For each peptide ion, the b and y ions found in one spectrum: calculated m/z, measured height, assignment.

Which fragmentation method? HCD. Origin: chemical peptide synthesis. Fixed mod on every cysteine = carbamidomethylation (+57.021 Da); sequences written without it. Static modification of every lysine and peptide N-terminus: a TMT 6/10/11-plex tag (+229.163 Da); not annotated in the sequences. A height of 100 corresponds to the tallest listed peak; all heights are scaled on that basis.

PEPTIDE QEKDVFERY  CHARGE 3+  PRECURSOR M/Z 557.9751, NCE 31
120.081 9 F immonium
182.081 9 y1
338.182 21 y2
358.229 6 b1
422.768 6 b3^2+
480.282 100 b4^2+
487.271 7 b2
529.816 39 b5^2+
593.327 16 y7^2+
603.350 42 b6^2+
614.293 4 y4
657.848 15 y8^2+
667.871 69 b7^2+
713.362 48 y5
828.389 5 y6

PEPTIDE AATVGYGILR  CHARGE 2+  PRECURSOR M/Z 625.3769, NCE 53
175.119 100 y1
288.203 11 y2
301.207 65 b1
372.244 59 b2
401.287 3 y3
458.309 5 y4
473.292 79 b3
572.361 27 b4
629.382 69 b5
678.393 4 y6
777.462 4 y7
792.445 12 b6
849.467 10 b7
878.509 2 y8

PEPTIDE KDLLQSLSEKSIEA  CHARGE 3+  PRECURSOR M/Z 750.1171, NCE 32
219.098 5 y2
294.218 4 b1^2+
332.182 3 y3
351.731 100 b2^2+
408.273 41 b3^2+
464.815 57 b4^2+
528.845 82 b5^2+
553.319 1 y8^2+
572.361 69 b6^2+
587.428 4 b1
628.903 38 b7^2+
672.419 21 b8^2+
702.455 8 b2
736.940 18 b9^2+
776.472 16 y5
815.539 7 b3
905.514 12 y6
915.569 7 b10^2+
928.623 9 b4
959.085 4 b11^2+
992.546 35 y7
1015.627 3 b12^2+
1056.682 4 b5
1105.630 9 y8
1192.662 20 y9
1320.721 7 y10
1343.830 2 b8
1546.889 4 y12

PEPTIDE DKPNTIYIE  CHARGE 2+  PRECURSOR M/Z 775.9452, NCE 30
148.060 1 y1
261.145 5 y2
345.197 9 b1
424.208 2 y3
457.279 3 b4^2+
507.803 19 b5^2+
564.345 60 b6^2+
645.877 100 b7^2+
702.419 44 b8^2+
1014.598 2 b5
1127.682 4 b6
1206.693 3 y8
1290.746 2 b7

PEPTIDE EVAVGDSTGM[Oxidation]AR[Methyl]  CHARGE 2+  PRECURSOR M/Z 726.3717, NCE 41
189.135 46 y1
260.172 23 y2
359.213 100 b1
458.281 52 b2
529.318 77 b3
628.387 41 b4
652.308 6 y6
685.408 14 b5
800.435 49 b6
824.357 2 y8
887.467 12 b7
988.515 4 b8
1045.536 15 b9

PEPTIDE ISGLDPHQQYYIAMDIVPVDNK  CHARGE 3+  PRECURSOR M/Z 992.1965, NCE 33
343.254 6 b1
376.276 9 y1
401.237 4 y5^2+
430.286 1 b2
450.771 1 y6^2+
475.269 4 b7^2+
487.308 1 b3
490.319 22 y2
539.298 7 b8^2+
600.392 3 b4
603.327 17 b9^2+
605.346 10 y3
684.859 19 b10^2+
704.414 3 y4
715.419 100 b5
766.391 18 b11^2+
801.467 67 y5
812.472 1 b6
822.933 12 b12^2+
858.451 10 b13^2+
900.535 15 y6
949.530 6 b7
981.485 14 b15^2+
1013.619 5 y7
1038.027 2 b16^2+
1077.589 2 b8
1087.561 1 b17^2+
1128.646 6 y8
1259.687 4 y9
1330.724 6 y10
1443.808 2 y11